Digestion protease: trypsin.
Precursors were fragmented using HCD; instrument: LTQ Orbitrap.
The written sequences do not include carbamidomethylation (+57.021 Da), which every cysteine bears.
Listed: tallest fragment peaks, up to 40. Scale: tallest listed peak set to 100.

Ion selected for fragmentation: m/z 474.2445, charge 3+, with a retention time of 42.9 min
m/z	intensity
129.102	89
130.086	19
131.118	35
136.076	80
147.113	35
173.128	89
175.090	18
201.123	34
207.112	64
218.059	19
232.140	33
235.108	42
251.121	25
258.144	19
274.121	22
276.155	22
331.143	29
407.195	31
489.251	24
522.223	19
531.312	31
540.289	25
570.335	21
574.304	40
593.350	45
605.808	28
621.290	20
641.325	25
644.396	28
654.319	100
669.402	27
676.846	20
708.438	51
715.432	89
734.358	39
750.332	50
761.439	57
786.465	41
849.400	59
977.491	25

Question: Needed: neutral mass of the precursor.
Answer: The neutral mass is 1419.712 Da, from (m/z − 1.00728) × 3.

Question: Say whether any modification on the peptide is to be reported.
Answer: No, nothing to report.

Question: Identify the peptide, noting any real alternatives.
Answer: LCGLKVEVDMEK
Certainty: very strong

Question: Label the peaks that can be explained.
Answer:
129.102 y1-H2O
130.086 y1-NH3
147.113 y1
258.144 y2-H2O
274.121 b2
276.155 y2
331.143 b3
407.195 y3
489.251 y8²⁺
522.223 y4
574.304 y10²⁺
621.290 y5
654.319 y11²⁺
750.332 y6
849.400 y7
977.491 y8

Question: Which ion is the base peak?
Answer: The ion at m/z 654.319 is y11²⁺, corresponding to the last 11 residues (CGLKVEVDMEK), charge 2+.